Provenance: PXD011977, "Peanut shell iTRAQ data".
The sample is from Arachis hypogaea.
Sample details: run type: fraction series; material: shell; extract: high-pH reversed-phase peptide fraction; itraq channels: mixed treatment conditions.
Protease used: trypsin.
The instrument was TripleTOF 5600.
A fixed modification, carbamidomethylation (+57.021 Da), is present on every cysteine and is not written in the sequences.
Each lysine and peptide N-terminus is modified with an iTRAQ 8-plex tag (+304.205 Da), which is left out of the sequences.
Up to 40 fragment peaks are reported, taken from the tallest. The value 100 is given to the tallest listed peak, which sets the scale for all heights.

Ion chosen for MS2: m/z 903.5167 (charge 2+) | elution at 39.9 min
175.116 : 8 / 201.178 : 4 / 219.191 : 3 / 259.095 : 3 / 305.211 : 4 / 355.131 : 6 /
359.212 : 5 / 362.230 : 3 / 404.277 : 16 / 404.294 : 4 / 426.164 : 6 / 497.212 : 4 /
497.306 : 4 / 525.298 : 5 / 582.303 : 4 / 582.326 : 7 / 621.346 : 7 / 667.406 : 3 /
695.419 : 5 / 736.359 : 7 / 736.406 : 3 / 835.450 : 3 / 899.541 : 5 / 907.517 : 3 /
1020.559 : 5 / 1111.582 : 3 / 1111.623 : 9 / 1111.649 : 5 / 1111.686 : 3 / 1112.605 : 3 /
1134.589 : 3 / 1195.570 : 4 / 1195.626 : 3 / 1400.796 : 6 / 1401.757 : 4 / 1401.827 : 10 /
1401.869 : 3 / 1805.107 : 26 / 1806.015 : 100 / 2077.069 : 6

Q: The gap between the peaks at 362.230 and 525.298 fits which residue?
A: The gap equals 163.068 and corresponds to tyrosine (Y), which has a residue mass of 163.063.

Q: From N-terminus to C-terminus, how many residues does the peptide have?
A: Residue count: 14.

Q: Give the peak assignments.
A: {"175.116": "y1", "305.211": "cleaved tag", "362.230": "b1", "497.306": "a2", "525.298": "b2", "582.326": "b3", "899.541": "y8", "1020.559": "b7", "1111.623": "y10", "1134.589": "b8"}

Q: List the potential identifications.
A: GYGIPDLNLAIAER
How sure: 99%